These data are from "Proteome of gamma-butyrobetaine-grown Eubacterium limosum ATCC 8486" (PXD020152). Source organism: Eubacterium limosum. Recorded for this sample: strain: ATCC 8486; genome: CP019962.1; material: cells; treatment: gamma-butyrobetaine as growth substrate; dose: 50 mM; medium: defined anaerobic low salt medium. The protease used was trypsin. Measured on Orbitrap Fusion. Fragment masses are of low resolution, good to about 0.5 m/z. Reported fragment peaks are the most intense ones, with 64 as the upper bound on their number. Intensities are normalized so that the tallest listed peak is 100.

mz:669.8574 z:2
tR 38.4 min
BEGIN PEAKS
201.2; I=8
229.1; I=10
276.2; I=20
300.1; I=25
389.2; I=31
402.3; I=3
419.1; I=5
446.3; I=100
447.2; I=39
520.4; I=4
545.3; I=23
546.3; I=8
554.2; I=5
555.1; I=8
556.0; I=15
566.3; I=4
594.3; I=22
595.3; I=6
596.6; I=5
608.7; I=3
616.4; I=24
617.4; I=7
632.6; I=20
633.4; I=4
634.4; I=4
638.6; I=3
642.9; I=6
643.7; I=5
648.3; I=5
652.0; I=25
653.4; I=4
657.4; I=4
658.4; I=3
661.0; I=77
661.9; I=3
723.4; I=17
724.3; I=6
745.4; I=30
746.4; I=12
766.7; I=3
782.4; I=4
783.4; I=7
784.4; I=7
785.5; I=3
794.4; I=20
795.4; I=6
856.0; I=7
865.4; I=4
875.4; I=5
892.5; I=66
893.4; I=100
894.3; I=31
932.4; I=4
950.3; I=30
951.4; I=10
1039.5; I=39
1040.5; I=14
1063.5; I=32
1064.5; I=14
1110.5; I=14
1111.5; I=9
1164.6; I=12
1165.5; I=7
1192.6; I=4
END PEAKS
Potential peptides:
#1 DLAFFEAVGLTR, very high, 99%
Chemical formula: C62H95N15O18 | Error: +1.7 ppm | Bond coverage: 10 of 11 | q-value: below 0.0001 | Observed mass: 1337.700 Da
Ions assigned:
* 201.2 = a2
* 229.1 = b2
* 276.2 = y2
* 300.1 = b3
* 389.2 = y3
* 419.1 = a4
* 446.3 = y4
* 520.4 = y9++
* 545.3 = y5
* 546.3 = y5 13C
* 556.0 = y10++
* 566.3 = a5
* 594.3 = b5
* 595.3 = b5 13C
* 616.4 = y6
* 617.4 = y6 13C
* 661.0 = prec-H2O++
* 723.4 = b6
* 724.3 = b6 13C
* 745.4 = y7
* 746.4 = y7 13C
* 794.4 = b7
* 795.4 = b7 13C
* 865.4 = a8
* 892.5 = y8
* 893.4 = b8
* 894.3 = b8 13C
* 932.4 = b9-H2O
* 950.3 = b9
* 951.4 = b9 13C
* 1039.5 = y9
* 1040.5 = y9 13C
* 1063.5 = b10
* 1064.5 = b10 13C
* 1110.5 = y10
* 1111.5 = y10 13C
* 1164.6 = b11
* 1165.5 = b11 13C